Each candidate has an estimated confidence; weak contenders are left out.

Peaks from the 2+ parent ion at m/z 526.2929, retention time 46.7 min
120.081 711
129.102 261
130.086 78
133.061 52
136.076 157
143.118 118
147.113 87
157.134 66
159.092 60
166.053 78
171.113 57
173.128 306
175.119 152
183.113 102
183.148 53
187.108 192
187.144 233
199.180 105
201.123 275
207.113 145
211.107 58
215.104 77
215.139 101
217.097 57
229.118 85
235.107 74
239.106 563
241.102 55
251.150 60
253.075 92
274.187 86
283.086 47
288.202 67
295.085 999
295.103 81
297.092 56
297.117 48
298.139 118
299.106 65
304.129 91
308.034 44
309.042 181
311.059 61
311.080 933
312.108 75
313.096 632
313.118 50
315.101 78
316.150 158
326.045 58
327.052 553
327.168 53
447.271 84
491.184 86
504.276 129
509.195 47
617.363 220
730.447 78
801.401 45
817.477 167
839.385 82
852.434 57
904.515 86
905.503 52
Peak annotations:
175.119 y1
274.187 y2
504.276 y4
617.363 y5
730.447 y6
817.477 y7
904.515 y8
235.107 b2
217.097 b2-H2O
304.129 b3-H2O
207.113 a2
120.081 imm F
Matches:
  FSSIITEVR [confident]
Chemical formula: C47H78N12O15
Calculated mass: 1050.5710 Da
Precursor error: +0.3 ppm
Matched intensity: 20%
Bond coverage: 7 of 8
Observed mass: 1050.571 Da
Termini: one end was not made by the enzyme
Stretches of unproven order: T6-E7

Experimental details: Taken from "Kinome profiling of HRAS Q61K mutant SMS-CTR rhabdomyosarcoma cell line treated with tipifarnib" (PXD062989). Material from Homo sapiens was analysed. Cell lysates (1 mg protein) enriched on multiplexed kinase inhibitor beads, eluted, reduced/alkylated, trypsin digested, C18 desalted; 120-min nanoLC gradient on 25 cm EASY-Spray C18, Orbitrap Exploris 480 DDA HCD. Recorded for this sample: strain: SMS-CTR; material: rhabdomyosarcoma cell line; genotype: HRAS Q61K mutant; extract: multiplexed kinase inhibitor bead enrichment. Proteins were digested with trypsin. Note that fragmentation was by HCD.